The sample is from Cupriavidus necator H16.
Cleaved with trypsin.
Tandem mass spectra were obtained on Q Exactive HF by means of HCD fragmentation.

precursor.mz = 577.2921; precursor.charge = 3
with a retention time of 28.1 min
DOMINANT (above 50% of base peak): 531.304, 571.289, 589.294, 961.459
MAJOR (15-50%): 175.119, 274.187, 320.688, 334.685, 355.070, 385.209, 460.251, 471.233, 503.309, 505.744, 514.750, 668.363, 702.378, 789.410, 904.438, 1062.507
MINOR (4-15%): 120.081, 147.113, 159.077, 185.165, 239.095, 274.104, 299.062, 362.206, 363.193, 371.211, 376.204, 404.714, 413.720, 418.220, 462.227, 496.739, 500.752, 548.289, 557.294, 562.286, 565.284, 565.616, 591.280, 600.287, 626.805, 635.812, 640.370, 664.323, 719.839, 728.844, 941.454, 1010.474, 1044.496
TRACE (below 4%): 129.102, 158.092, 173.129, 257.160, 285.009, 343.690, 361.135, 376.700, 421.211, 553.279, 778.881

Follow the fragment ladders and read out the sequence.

The precursor appears at m/z 577.2921 with charge 3+; its neutral mass is 1728.854 Da.

y fragments, read from the C-terminus, starting with one water and one proton (19.018):
y1 175.119: +156.101 = R
y2 274.187: +99.068 = V
y? 460.251: +186.064 = maybe W, or A + D, or E + G; order not shown
y? 589.294: +129.043 = E
y? 702.378: +113.084 = L/I
y? 789.410: +87.032 = S
y? 904.438: +115.028 = D
y? 961.459: +57.021 = G
y? 1062.507: +101.048 = T
Last y ion to MH+: 667.35 = an unread stretch

b fragments, read from the N-terminus, starting with one proton (1.007):
b? 418.220: +417.213 = an unread stretch
b? 531.304: +113.084 = L/I
b? 668.363: +137.059 = H
b? 941.454: +273.091 = an unread stretch

So far the sequence reads [417.213 Da]LHTGDSLE[186.064 Da]VR, with masses in place of the unread parts. L stands for leucine or isoleucine, which have the same mass.

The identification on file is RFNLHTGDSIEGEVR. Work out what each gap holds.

417.213 Da is RFN, whose residues add up to 417.212.
186.064 Da is GE, whose residues add up to 186.064.
Calculated mass 1728.854 Da; observed 1728.854 Da.

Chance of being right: 0.99
What each peak is:
- y1, 175.119
- y2, 274.187
- y4, 460.251
- y5, 589.294
- y6, 702.378
- y7, 789.410
- y8, 904.438
- y9, 961.459
- y10, 1062.507
- y11^2, 600.287
- b3, 418.220
- b4, 531.304
- b5, 668.363
- b5^2, 334.685
- b6^2, 385.209
- b7^2, 413.720
- b8, 941.454
- b8^2, 471.233
- b9^2, 514.750
- b10^2, 571.289
- b11^2, 635.812
- b12^2, 664.323
- b13^2, 728.844
- y1-NH3, 158.092
- y2-NH3, 257.160
- y10-H2O, 1044.496
- y11-H2O^2, 591.280
- b6-H2O^2, 376.204
- b7-H2O^2, 404.714
- b8-H2O^2, 462.227
- b9-H2O, 1010.474
- b9-H2O^2, 505.744
- b10-H2O^2, 562.286
- b11-H2O^2, 626.805
- b13-H2O^2, 719.839
- a4, 503.309
- a5, 640.370
- int. TG, 159.077
- int. TGD, 274.104
- int. TGDS, 361.135
- Imm-F, 120.081